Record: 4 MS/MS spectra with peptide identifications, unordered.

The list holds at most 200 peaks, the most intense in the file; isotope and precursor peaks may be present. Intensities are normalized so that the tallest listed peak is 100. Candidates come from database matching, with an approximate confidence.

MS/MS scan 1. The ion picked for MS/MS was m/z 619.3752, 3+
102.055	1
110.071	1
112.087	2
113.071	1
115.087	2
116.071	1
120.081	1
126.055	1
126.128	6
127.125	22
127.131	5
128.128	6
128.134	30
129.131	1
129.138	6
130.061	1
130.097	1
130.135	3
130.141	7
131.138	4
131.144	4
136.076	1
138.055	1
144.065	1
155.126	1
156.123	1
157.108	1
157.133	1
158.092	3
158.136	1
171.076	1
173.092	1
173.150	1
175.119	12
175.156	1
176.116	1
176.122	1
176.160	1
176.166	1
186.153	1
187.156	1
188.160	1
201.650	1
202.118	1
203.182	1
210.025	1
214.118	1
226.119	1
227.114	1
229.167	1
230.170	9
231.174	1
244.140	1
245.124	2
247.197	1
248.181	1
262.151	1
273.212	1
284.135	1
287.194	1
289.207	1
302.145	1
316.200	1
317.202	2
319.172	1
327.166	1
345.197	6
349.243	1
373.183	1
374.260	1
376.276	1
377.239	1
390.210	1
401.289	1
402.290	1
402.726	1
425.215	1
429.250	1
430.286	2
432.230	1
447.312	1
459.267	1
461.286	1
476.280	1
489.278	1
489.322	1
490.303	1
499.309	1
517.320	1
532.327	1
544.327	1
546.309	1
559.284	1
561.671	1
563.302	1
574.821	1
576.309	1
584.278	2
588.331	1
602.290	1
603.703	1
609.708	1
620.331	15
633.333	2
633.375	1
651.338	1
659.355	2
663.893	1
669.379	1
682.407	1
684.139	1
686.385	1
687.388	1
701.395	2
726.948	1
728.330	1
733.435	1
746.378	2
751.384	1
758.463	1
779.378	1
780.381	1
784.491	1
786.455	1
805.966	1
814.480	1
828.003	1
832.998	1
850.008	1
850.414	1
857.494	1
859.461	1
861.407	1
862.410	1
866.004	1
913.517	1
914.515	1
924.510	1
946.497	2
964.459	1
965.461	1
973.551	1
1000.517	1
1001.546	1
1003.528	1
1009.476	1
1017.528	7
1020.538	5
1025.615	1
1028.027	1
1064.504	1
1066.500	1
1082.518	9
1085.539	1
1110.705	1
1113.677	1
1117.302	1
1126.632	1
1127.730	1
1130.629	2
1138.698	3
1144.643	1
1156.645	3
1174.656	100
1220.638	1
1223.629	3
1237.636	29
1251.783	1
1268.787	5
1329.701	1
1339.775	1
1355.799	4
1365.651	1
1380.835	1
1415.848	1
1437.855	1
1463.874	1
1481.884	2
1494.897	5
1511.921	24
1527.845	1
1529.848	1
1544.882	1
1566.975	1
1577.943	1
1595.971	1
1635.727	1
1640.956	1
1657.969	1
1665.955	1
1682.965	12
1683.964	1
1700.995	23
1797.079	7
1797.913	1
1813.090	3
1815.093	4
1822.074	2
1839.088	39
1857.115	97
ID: [TMT6plex]-DSRPK[TMT6plex]LPQTLSR
Confidence: fairly confident
Other candidates: none found
PTMs: a TMT 6/10/11-plex tag on the N-terminus and a TMT 6/10/11-plex tag on K5 | Chemical formula: C75[13C]8H144N22[15N]2O23 | Calculated mass: 1855.1045 Da | Intensity explained: 28% | Backbone bonds with an ion: 9 of 11
Peak identities:
y1+ 175.12
y2+ 262.15
y4+ 476.28
y6+ 701.40
y7+ 814.48
y9+ 1268.79
y11+ 1511.92
b1+ 345.20
b2+ 432.23
b3+ 588.33
b8+ 1380.84
b9+ 1481.88
y1-H2O+ 157.11
y1-NH3+ 158.09
y2-H2O+ 244.14
y2-NH3+ 245.12
y11-NH3+ 1494.90
b5-NH3+ 1025.62
b6-NH3+ 1138.70
b8-NH3++ 682.41
b9-H2O+ 1463.87
b10-NH3+ 1577.94
b11-NH3++ 833.00
a1+ 317.20
imm. R-NH3 112.09
whole tag 230.17
reporter 126.13
reporter 127.13
reporter 127.13
reporter 128.13
reporter 128.13
reporter 129.13
reporter 129.14
reporter 130.14
reporter 130.14
reporter 131.14
reporter 131.14
y1+ iso1 176.12
whole tag iso1 231.17

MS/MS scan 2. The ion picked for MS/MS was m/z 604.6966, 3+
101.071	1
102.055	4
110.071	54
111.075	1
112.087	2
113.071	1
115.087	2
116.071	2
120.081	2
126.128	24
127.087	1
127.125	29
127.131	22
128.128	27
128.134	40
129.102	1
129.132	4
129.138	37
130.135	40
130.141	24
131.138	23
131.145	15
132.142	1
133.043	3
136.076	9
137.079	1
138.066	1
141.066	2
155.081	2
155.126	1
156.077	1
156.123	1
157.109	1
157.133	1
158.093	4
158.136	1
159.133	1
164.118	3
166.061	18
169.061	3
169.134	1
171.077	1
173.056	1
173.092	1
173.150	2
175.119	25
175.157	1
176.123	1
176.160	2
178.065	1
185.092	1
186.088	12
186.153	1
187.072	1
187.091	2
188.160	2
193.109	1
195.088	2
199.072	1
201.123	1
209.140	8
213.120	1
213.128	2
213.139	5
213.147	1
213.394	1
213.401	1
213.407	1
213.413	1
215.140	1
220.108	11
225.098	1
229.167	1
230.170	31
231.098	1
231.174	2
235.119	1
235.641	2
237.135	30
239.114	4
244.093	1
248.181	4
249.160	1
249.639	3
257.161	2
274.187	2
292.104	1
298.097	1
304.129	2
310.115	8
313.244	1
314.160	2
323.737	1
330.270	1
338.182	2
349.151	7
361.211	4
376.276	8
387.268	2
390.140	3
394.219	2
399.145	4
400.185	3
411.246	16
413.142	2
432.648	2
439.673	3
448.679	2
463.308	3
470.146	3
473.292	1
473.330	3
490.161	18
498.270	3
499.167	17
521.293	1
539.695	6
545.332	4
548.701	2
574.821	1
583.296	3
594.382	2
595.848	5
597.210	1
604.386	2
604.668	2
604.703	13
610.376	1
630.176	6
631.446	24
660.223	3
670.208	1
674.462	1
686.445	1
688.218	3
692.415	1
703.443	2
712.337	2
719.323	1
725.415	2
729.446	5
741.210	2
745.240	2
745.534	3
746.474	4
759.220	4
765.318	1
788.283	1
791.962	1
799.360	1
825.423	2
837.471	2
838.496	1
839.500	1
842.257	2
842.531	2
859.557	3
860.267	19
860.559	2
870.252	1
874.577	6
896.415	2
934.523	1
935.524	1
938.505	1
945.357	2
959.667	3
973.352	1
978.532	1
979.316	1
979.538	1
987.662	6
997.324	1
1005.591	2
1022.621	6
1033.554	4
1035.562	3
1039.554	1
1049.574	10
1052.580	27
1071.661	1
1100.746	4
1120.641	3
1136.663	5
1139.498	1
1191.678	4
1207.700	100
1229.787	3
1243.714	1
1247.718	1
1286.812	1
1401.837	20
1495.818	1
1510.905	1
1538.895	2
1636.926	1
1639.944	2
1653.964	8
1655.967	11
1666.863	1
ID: [TMT6plex]-SK[TMT6plex]VTLLEGDHVR
Confidence: confident
Other candidates: none found
PTMs: a TMT 6/10/11-plex tag on the N-terminus and a TMT 6/10/11-plex tag on K2 | Chemical formula: C74[13C]8H140N20[15N]2O23 | Calculated mass: 1811.0671 Da | Intensity explained: 46% | Backbone bonds with an ion: 10 of 11
Peak identities:
y1+ 175.12
y2+ 274.19
y3+ 411.25
y5+ 583.30
y6+ 712.34
y7+ 825.42
y8+ 938.51
y9+ 1039.55
b2+ 674.46
b3++ 387.27
b4+ 874.58
b5+ 987.66
b6+ 1100.75
b7+ 1229.79
b8+ 1286.81
b9+ 1401.84
b10+ 1538.90
y1-H2O+ 157.11
y1-NH3+ 158.09
y2-NH3+ 257.16
y3-NH3+ 394.22
b9-H2O++ 692.42
a3+ 745.53
a5+ 959.67
a10+ 1510.91
internal GDH 310.12
imm. E 102.06
imm. H 110.07
imm. R-NH3 112.09
whole tag 230.17
reporter 126.13
reporter 127.13
reporter 127.13
reporter 128.13
reporter 128.13
reporter 129.13
reporter 129.14
reporter 130.14
reporter 130.14
reporter 131.14
reporter 131.15
imm. H iso1 111.08
reporter iso1 132.14
y1+ iso1 176.12
whole tag iso1 231.17

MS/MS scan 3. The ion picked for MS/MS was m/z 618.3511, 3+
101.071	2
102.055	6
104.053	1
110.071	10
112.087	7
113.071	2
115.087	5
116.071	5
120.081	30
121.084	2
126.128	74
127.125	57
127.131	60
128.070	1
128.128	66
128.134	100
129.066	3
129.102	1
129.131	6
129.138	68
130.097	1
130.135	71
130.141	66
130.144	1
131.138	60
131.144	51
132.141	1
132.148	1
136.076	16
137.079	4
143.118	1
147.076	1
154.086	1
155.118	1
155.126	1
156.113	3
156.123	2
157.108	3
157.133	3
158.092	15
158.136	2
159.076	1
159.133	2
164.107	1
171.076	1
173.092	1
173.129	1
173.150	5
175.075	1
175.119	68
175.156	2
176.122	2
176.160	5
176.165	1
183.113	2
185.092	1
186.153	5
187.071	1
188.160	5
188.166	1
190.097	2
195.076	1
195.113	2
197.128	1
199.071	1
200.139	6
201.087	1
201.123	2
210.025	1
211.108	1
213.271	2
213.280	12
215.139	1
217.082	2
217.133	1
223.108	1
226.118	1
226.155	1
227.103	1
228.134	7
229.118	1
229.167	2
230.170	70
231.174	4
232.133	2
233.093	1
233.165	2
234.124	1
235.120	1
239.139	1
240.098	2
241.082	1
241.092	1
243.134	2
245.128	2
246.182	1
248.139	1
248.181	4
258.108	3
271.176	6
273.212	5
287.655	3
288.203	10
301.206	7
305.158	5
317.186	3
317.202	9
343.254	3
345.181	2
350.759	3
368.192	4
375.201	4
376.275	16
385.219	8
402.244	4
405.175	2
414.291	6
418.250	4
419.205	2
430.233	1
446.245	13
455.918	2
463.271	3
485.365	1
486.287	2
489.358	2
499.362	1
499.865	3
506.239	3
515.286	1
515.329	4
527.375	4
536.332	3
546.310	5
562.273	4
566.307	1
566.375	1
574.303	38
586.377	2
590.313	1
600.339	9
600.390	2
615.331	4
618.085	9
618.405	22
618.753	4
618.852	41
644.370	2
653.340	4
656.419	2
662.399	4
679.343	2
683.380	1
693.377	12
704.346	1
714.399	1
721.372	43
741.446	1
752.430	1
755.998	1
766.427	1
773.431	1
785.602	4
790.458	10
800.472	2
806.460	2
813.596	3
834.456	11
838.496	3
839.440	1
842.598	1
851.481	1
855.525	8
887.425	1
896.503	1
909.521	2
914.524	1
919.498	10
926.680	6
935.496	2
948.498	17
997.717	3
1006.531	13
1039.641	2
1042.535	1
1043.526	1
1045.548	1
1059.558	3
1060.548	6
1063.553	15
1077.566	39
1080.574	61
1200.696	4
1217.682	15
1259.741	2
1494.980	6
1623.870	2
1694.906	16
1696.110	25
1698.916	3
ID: [TMT6plex]-GAQEVK[TMT6plex]ESPFFR
Confidence: fairly confident
Other candidates: none found
PTMs: a TMT 6/10/11-plex tag on the N-terminus and a TMT 6/10/11-plex tag on K6 | Chemical formula: C79[13C]8H135N19[15N]2O23 | Calculated mass: 1852.0249 Da | Intensity explained: 53% | Backbone bonds with an ion: 8 of 11
Peak identities:
y1+ 175.12
y4+ 566.31
y5+ 653.34
b3+ 486.29
b4+ 615.33
b5+ 714.40
b6++ 536.33
b7+ 1200.70
b8++ 644.37
b10++ 766.43
y1-H2O+ 157.11
y1-NH3+ 158.09
y2-NH3+ 305.16
imm. Q 101.07
imm. E 102.06
imm. R-NH3 112.09
imm. F 120.08
whole tag 230.17
reporter 126.13
reporter 127.13
reporter 127.13
reporter 128.13
reporter 128.13
reporter 129.13
reporter 129.14
reporter 130.14
reporter 130.14
reporter 130.14
reporter 131.14
reporter 131.14
imm. F iso1 121.08
reporter iso1 132.14
reporter iso1 132.15
y1+ iso1 176.12
whole tag iso1 231.17

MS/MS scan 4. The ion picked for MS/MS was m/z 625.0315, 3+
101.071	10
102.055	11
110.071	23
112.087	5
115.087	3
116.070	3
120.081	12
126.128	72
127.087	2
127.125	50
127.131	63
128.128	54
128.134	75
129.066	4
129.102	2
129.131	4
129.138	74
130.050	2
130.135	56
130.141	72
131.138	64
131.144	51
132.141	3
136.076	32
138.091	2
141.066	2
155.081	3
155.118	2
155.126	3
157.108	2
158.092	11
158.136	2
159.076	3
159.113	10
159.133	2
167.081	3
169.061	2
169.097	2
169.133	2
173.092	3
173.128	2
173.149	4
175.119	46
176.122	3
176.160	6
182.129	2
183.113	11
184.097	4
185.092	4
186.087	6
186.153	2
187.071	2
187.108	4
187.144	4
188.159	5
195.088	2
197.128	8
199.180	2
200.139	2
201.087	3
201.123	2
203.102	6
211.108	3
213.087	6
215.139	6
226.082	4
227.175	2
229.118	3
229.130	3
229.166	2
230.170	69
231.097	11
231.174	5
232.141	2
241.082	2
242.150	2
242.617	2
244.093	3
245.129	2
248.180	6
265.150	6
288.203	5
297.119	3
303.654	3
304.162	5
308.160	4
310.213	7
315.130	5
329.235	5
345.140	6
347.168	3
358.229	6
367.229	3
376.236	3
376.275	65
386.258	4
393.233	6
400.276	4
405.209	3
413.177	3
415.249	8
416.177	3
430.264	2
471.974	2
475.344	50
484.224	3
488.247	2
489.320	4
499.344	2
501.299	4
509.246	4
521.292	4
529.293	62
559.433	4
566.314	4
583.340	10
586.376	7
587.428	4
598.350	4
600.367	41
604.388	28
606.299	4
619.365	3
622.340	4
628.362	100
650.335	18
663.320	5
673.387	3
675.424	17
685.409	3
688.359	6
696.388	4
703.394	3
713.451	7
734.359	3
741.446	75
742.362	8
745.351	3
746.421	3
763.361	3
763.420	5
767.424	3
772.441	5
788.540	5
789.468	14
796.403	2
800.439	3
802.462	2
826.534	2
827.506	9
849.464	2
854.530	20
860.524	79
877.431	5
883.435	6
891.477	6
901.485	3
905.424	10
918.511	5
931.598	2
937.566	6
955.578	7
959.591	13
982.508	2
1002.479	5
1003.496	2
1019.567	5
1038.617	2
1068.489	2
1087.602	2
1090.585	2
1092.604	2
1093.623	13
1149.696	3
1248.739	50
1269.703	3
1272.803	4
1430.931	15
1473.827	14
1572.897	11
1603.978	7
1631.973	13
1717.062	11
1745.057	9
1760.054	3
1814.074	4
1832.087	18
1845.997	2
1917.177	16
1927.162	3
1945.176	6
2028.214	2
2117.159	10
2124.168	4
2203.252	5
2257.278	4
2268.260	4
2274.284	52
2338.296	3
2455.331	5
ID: [TMT6plex]-GQNVLLTENAEVK[TMT6plex]
Confidence: confident
Other candidates: none found
PTMs: a TMT 6/10/11-plex tag on the N-terminus and a TMT 6/10/11-plex tag on K13 | Chemical formula: C76[13C]8H143N19[15N]2O26 | Calculated mass: 1872.0722 Da | Intensity explained: 56% | Backbone bonds with an ion: 11 of 12
Peak identities:
y1+ 376.28
y2+ 475.34
y3+ 604.39
y4+ 675.42
y5+ 789.47
y6+ 918.51
b2+ 415.25
b3+ 529.29
b4+ 628.36
b5+ 741.45
b6+ 854.53
b7+ 955.58
b10+ 1269.70
y3-H2O+ 586.38
y5-NH3+ 772.44
y6-NH3+ 901.49
b7-H2O+ 937.57
a3+ 501.30
a4+ 600.37
a5+ 713.45
a6+ 826.53
internal ENA-H2O 297.12
internal ENA 315.13
internal TEN 345.14
internal TENA 416.18
imm. Q 101.07
imm. E 102.06
whole tag 230.17
reporter 126.13
reporter 127.13
reporter 127.13
reporter 128.13
reporter 128.13
reporter 129.13
reporter 129.14
reporter 130.14
reporter 130.14
reporter 131.14
reporter 131.14
reporter iso1 132.14
whole tag iso1 231.17

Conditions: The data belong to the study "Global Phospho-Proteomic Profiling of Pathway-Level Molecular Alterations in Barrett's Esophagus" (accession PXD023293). Sample organism: Homo sapiens. Biopsies lysed in 8 M urea, homogenized, reduced/alkylated, trypsin digested, TMT-11plex labelled and pooled; offline reverse-phase fractionation (discovery cohort); TiO2 phosphopeptide enrichment; Easy nLC 1200 nanoflow LC on Q Exactive HF-X, HCD; MaxQuant search. Proteolysis was carried out with trypsin. Instrument of acquisition: Q Exactive HF-X. Fragment peaks have been charge-reduced to 1+ wherever their charge could be determined.